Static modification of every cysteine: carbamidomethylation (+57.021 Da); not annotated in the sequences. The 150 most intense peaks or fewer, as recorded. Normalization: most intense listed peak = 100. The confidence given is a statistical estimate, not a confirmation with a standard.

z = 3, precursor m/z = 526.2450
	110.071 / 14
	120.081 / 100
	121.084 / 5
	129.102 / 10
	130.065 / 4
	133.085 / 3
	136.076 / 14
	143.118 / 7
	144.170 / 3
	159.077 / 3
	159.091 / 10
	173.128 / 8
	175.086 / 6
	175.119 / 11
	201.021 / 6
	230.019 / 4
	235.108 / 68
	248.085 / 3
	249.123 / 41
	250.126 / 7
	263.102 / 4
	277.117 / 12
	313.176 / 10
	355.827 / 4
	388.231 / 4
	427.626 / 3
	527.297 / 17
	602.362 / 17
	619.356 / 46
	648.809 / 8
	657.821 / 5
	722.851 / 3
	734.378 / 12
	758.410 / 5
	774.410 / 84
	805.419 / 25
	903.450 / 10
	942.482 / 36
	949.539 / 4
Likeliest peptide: DFEGWHADPYIAR
Assignment confidence: 99%
Precursor mass error: +1.6 ppm
Bond coverage: 6 of 12
Peptide ends: one end was not made by the enzyme
Order not fixed by the main ion series: D1-F2, E3-W5, P9-A12
Fragment annotation: 175.119 y1; 619.356 y5; 734.378 y6; 805.419 y7; 942.482 y8; 657.821 y11(2+); 263.102 b2; 648.809 y11-H2O(2+); 235.108 a2; 249.123 int(FE-CO); 277.117 int(FE); 110.071 imm. H; 120.081 imm. F; 136.076 imm. Y; 159.091 imm. W; 121.084 imm. F iso1; 250.126 int(FE-CO) iso1

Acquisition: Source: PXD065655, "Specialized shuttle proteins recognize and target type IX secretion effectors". In terms of species, the sample is from Flavobacterium johnsoniae. Conditions of this sample: strain: CJ1827 (streptomycin-resistant derivative of ATCC 17061); material: cell lysate; medium: Casitone Yeast Extract (CYE); extract: anti-GFP co-immunoprecipitation after DSSO cross-linking. The protease here was trypsin. Spectra were acquired on Q Exactive Plus. Charge deconvolution was applied to those fragments whose charge was readable.